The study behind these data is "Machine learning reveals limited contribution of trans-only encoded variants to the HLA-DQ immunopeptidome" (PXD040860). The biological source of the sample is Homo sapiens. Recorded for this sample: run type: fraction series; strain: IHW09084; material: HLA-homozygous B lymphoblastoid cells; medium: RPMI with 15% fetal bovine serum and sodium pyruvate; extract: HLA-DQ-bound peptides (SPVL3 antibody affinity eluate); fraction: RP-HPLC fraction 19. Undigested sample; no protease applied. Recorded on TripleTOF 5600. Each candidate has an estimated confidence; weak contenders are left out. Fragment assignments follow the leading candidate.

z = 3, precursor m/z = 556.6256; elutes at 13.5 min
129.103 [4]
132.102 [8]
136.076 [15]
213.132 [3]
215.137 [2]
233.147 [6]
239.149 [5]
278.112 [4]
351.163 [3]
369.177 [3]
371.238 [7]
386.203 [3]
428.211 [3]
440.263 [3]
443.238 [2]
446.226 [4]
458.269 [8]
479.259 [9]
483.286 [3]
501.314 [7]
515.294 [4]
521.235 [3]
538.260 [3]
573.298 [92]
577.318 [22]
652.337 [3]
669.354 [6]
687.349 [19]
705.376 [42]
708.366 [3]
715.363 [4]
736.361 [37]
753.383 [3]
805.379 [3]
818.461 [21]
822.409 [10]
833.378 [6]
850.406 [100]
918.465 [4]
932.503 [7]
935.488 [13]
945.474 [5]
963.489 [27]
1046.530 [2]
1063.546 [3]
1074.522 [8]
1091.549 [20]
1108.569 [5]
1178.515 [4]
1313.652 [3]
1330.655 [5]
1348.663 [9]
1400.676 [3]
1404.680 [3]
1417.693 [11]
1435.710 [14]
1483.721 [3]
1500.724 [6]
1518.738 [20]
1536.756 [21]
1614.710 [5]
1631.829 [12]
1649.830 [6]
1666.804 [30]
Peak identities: 132.10: y(1) | 136.08: Imm-Y | 215.14: y(2)-18 | 233.15: y(2) | 278.11: internal YN | 371.24: b(3) | 386.20: internal QKE | 440.26: b(4)-18 | 446.23: internal KEST | 458.27: b(4) | 573.30: b(5) | 577.32: y(5) | 705.38: y(6) | 708.37: a(6) | 736.36: b(6) | 818.46: y(7) | 822.41: a(7) | 833.38: b(7)-17 | 850.41: b(7) | 932.50: y(8) | 935.49: a(8) | 945.47: b(8)-18 | 963.49: b(8) | 1063.55: a(9) | 1074.52: b(9)-17 | 1091.55: b(9) | 1330.66: b(11)-18 | 1348.66: b(11) | 1417.69: b(12)-18 | 1435.71: b(12) | 1518.74: b(13)-18 | 1536.76: b(13)
Match: RTLSDYNIQKESTL
Reliability: near certain
Other possibilities: none in contention
Formula: C71H118N20O26; Precursor error: +1.4 ppm; Bond coverage: 10 of 13; Measured neutral mass: 1666.855 Da